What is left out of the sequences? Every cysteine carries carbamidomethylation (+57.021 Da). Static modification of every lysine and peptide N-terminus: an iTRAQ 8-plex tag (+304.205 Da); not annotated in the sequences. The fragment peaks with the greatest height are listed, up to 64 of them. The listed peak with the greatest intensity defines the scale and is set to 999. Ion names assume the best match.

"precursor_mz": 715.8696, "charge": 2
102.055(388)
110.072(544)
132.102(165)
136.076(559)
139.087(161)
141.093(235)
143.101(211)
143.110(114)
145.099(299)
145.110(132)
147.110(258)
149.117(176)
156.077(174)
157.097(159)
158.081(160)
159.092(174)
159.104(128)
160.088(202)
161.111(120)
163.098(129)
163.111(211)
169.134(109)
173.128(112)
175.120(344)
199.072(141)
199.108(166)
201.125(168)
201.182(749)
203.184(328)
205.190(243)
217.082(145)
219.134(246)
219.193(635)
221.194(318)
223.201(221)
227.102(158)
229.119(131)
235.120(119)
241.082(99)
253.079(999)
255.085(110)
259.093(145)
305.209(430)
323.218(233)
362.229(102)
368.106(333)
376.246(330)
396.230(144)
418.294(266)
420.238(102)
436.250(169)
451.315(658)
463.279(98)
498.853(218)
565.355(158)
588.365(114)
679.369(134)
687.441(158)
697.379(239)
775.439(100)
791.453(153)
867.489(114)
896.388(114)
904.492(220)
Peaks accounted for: 102.055: Imm-E, 376.246: b1, 219.134: y2, 697.379: b4, 201.125: y2-H2O, 132.102: y1, 679.369: b4-H2O, 867.489: b6, 463.279: b2
What it could be:
  ASFSLGSEESL [0.75]

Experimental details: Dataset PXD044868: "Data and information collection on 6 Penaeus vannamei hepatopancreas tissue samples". Biological source: Penaeus vannamei. Sample details: material: hepatopancreas; treatment: white spot syndrome virus infection; time: 12 h post infection. Digestion was done with trypsin. Mass spectrometer used: Q Exactive HF.